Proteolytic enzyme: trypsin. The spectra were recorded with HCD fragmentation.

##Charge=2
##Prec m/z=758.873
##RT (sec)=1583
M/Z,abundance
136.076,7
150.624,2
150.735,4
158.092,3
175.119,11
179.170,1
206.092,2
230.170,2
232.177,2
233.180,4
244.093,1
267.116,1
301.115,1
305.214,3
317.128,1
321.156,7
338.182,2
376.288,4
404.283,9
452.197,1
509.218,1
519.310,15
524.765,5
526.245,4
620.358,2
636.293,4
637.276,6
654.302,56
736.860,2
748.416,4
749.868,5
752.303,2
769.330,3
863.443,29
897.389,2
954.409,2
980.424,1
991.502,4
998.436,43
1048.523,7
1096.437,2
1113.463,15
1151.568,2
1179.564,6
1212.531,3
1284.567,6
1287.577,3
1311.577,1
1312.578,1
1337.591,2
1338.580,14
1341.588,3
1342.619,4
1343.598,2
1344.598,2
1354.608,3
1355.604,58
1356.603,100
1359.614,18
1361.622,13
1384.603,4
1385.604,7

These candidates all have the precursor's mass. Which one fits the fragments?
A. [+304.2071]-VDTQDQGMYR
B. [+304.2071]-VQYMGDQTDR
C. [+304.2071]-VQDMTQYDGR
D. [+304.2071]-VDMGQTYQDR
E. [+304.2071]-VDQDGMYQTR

(A)
Matched b and y fragment ions: 17 for A, 4 for B, 4 for C, 6 for D and 6 for E.

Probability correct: 99%
Peak annotations:
* 654.30 = y5
* 998.44 = y8
* 863.44 = b5
* 519.31 = b2
* 1113.46 = y9
* 175.12 = y1
* 404.28 = b1
* 136.08 = imm(Y)
* 1048.52 = b7
* 321.16 = y2-NH3
* 1179.56 = b8
* 637.28 = y5-NH3
* 749.87 = parent-H2O++
* 748.42 = b4
* 376.29 = a1
* 1342.62 = b9
* 526.25 = y4
* 991.50 = b6
* 769.33 = y6
* 158.09 = y1-NH3
* 305.21 = whole tag
* 897.39 = y7
* 620.36 = b3
* 1096.44 = y9-NH3
* 338.18 = y2
* 1151.57 = a8
* 752.30 = y6-NH3
* 244.09 = int QD
* 509.22 = y4-NH3
* 980.42 = y8-H2O
* 452.20 = y3-NH3
* 317.13 = int QGM
* 301.12 = int DQG